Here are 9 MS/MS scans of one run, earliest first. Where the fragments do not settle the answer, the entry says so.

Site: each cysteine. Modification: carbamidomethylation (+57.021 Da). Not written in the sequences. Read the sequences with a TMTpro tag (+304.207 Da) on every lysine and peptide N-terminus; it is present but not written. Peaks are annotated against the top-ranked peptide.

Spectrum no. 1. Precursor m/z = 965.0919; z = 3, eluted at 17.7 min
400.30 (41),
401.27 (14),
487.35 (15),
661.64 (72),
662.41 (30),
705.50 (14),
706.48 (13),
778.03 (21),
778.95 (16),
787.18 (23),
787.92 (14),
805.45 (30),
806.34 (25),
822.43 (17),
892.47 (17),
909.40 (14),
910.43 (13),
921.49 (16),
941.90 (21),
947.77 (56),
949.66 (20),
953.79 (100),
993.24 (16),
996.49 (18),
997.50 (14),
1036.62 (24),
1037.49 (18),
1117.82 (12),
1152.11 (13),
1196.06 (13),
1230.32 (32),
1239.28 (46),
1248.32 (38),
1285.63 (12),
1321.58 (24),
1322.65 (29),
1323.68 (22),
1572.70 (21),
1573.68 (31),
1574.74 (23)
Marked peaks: 400.30 y4; 487.35 y5 +S; 892.47 y10; 1321.58 y15; 661.64 y15++; 949.66 y23++; 993.24 y24++ +S; 822.43 b7; 909.40 b8 +S; 996.49 b9 +S; 1572.70 b17; 787.18 b17++; 778.03 b17-H2O++; 1036.62 y25++ or y12; 997.50 b9 13C
Best hit: GGGGN[Deamidated]SSSSGSGSGSGSPSTGSSGSSSSPGAR
Confidence: 75%

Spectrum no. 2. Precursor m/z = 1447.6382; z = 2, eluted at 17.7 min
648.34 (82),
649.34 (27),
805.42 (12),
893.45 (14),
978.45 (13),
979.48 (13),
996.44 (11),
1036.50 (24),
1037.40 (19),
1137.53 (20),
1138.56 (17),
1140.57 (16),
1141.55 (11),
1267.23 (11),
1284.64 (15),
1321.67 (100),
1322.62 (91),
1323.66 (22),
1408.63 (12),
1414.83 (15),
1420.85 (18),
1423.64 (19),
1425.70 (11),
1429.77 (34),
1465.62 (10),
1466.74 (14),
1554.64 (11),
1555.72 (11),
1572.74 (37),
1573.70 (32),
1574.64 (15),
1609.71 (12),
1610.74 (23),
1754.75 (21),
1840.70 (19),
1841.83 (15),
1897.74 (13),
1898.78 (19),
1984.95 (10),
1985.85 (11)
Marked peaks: 1137.53 y13; 1321.67 y15 +PS; 1408.63 y16 +S; 1465.62 y17 +G; 1609.71 y19 +GS; 1984.95 y24; 648.34 b5; 996.44 b9; 1140.57 b11 +GS; 1284.64 b13 +GS; 1572.74 b17; 978.45 b9-H2O; 1554.64 b17-H2O; 805.42 y9 or b7-NH3; 979.48 y11 or b9-NH3; 1036.50 y12 or b10-NH3; 1897.74 y23 or b21-NH3; 649.34 b5 13C; 1138.56 y13 13C; 1141.55 b11 13C; 1322.62 y15 13C; 1573.70 b17 13C; 1985.85 y24 13C
Best hit: GGGGN[Deamidated]SSSSGSGSGSGSPSTGSSGSSSSPGAR with an M+1 precursor
Confidence: 90%
Intensity explained: 67%; Bond coverage: 9 of 31; Order taken from the database: G1-N5, G10-S11, G12-S13, G14-S15, P18-S19, T20-R32

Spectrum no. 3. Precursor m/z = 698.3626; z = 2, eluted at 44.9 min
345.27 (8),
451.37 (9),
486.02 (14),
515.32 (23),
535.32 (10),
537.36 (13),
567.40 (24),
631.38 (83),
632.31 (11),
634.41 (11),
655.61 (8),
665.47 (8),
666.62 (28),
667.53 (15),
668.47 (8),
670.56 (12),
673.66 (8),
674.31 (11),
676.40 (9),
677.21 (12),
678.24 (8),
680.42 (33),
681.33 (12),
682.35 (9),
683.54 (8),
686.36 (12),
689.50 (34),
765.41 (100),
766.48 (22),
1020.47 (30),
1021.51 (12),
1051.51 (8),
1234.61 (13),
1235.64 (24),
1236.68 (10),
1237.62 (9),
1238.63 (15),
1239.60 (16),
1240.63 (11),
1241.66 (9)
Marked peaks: none made
Best hit: no reliable match

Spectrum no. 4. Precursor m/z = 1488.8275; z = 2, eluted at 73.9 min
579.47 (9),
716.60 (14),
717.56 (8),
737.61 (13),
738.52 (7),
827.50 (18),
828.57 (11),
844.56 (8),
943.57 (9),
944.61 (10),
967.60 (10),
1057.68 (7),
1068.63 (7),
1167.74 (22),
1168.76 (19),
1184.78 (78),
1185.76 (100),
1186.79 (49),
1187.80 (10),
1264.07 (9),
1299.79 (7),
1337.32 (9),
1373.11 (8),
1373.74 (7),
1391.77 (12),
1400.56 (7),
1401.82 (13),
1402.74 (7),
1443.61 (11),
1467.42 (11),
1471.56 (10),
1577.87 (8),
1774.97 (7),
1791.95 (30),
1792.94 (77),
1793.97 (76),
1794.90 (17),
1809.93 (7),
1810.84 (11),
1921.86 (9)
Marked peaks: 579.47 y2 +QK; 716.60 y3 +H; 844.56 y4 +Q; 943.57 y5 +V; 1184.78 y8 +GAL; 737.61 b1 +K; 967.60 b3 +TE; 1068.63 b4 +T; 1167.74 b5 +V; 1791.95 b10; 827.50 y4-NH3; 1774.97 b10-NH3; 1057.68 b14-H2O++; 717.56 y3 13C; 738.52 b1 13C; 828.57 y4-NH3 13C; 1168.76 b5 13C
Best hit: KTETVCTFTDGALVQHQK with an M+1 precursor
Confidence: 95%
Intensity explained: 36%; Bond coverage: 9 of 17; Order taken from the database: T2-E3, C6-D10, G11-L13, Q17-K18

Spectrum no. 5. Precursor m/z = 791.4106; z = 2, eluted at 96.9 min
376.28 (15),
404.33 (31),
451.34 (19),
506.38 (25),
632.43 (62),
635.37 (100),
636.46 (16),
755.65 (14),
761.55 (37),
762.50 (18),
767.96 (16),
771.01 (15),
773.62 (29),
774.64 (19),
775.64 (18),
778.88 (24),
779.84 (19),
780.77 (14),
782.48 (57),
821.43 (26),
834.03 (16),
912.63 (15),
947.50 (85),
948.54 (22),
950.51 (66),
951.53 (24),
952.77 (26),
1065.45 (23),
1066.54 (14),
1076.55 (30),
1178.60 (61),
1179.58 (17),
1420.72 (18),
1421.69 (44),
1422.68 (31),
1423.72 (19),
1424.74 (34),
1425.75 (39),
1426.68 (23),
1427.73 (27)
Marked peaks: 506.38 y4; 635.37 y5 +E; 821.43 y7 +AD; 950.51 y8 +E; 1065.45 y9 +D; 1178.60 y10 +L; 404.33 b1 +V; 632.43 b3 +LD; 761.55 b4 +E; 947.50 b6 +AD; 1076.55 b7 +E; 376.28 a1; 782.48 parent-H2O++; 636.46 y5 13C; 762.50 b4 13C; 948.54 b6 13C; 951.53 y8 13C; 1066.54 y9 13C; 1179.58 y10 13C
Best hit: VLDEADEMLSR
Confidence: 99%
Precursor mass error: +1.6 ppm; Intensity explained: 60%; Bond coverage: 6 of 10; Order taken from the database: A5-D6, M8-R11

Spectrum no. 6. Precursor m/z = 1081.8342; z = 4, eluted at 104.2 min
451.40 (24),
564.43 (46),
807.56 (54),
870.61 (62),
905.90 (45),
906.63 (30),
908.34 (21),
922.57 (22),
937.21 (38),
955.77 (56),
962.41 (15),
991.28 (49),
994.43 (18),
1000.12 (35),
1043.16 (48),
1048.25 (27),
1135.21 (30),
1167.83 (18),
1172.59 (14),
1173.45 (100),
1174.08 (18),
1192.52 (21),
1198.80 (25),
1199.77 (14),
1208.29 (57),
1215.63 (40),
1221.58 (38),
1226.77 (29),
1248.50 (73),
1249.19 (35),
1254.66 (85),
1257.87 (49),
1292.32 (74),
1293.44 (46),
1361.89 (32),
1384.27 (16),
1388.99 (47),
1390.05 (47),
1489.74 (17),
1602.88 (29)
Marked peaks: 451.40 y1 +K; 564.43 y2 +L; 807.56 y5 +GSV; 922.57 y6 +D; 1198.80 y8 +FE; 937.21 y11++ +KLE; 1172.59 y15++; 1208.29 y16++ +A; 1257.87 y17++ +V; 1361.89 y19++ +HA; 908.34 y19+++; 1489.74 b12; 1602.88 b13 +I; 870.61 b14++ +H; 905.90 b15++ +A; 955.77 b16++ +V; 991.28 b17++ +A; 1048.25 b18++ +N; 1226.77 b21++ +NQD; 962.41 b22+++ +K; 1000.12 b23+++ +L; 1043.16 b24+++ +E; 1135.21 b26+++ +FE; 1173.45 b27+++ +D; 1192.52 b28+++ +G; 1221.58 b29+++ +S; 1254.66 b30+++ +V; 1292.32 b31+++ +L; 994.43 y12++ or b23-NH3+++; 1199.77 y8 13C
Best hit: Q[Ammonia-loss]TIGNSCGTIGLIHAVANNQDKLEFEDGSVLK
Confidence: 50%
Could also be: QTIGN[Ammonia-loss]SCGTIGLIHAVANNQDKLEFEDGSVLK 20%

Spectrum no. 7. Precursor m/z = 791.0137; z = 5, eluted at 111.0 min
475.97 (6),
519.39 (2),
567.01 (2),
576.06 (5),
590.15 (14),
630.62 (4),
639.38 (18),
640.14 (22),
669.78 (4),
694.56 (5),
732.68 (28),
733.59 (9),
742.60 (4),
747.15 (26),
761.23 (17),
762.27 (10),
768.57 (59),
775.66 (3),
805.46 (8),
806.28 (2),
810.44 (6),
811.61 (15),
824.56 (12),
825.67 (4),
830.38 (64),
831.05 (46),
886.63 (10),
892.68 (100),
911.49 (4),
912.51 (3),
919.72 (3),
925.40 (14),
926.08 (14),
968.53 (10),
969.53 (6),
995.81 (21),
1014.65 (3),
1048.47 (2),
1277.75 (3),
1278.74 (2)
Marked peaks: 830.38 y20+++; 925.40 y22+++ +VW; 519.39 b2 +VD; 810.44 b4 +YQ; 911.49 b5 +T; 968.53 b6 +G; 1277.75 b9 +PIV; 639.38 b9++; 732.68 b10++ +W; 1048.47 b7-NH3; 912.51 b5 13C; 1278.74 b9 13C
Best hit: VDYQTGPIVWGEPGTN[Deamidated]GQHAFYQLIHQGTK
Confidence: 65%

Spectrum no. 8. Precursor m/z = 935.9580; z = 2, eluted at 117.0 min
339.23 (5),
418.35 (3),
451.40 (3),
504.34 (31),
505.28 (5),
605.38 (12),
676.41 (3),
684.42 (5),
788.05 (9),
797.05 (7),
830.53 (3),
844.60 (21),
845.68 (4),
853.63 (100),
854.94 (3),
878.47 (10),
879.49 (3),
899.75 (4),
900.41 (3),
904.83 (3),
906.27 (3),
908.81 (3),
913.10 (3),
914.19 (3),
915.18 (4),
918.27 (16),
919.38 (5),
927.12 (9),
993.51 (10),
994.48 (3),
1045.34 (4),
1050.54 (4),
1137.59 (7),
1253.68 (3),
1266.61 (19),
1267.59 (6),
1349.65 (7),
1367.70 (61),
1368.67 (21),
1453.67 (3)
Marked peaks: 504.34 y4; 605.38 y5 +T; 1453.67 y13; 418.35 b1 +I; 676.41 b3 +EE; 1050.54 b7; 1137.59 b8 +S; 1266.61 b9 +E; 1367.70 b10 +T; 1349.65 b10-H2O; 878.47 y8 or b5; 993.51 y9 or b6; 927.12 parent-H2O++; 505.28 y4 13C; 1267.59 b9 13C; 1368.67 b10 13C
Best hit: IEEAMDGSETPQLF
Confidence: 99%
Precursor mass error: +1.3 ppm; Intensity explained: 49%; Bond coverage: 6 of 13; Order taken from the database: A4-G7, P11-F14

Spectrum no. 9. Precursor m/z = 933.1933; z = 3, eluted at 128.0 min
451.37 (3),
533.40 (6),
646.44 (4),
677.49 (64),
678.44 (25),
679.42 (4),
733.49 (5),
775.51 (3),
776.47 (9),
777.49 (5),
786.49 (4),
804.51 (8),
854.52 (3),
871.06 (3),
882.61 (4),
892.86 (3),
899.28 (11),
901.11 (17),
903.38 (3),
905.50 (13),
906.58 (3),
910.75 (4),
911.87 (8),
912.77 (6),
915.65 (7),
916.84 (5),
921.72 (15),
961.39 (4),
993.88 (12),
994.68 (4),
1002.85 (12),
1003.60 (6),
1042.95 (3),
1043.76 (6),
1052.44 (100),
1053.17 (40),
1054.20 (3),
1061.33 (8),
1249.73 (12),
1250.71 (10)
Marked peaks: 451.37 y1 +K; 677.49 y3 +PE; 776.47 y4 +V; 905.50 y14++; 1249.73 b9; 910.75 b15++; 1061.33 b18++ +TTV; 1002.85 b17-H2O++; 1052.44 b18-H2O++; 678.44 y3 13C; 777.49 y4 13C; 1250.71 b9 13C
Best hit: VALN[Deamidated]DGNFIPVLGFGTTVPEK
Confidence: 25%
Could also be: VALNDGN[Deamidated]FIPVLGFGTTVPEK 25%

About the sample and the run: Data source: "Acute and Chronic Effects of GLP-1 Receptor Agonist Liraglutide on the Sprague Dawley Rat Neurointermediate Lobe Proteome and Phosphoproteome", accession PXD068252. The sample was prepared from Rattus norvegicus. Conditions of this sample: material: neurointermediate lobe of pituitary; strain: Sprague Dawley; fraction: 12. The peptides result from digestion with trypsin. Fragment spectra were generated by CID and measured on Orbitrap Fusion Lumos. Low-resolution MS/MS; allow 0.5 m/z on fragment masses.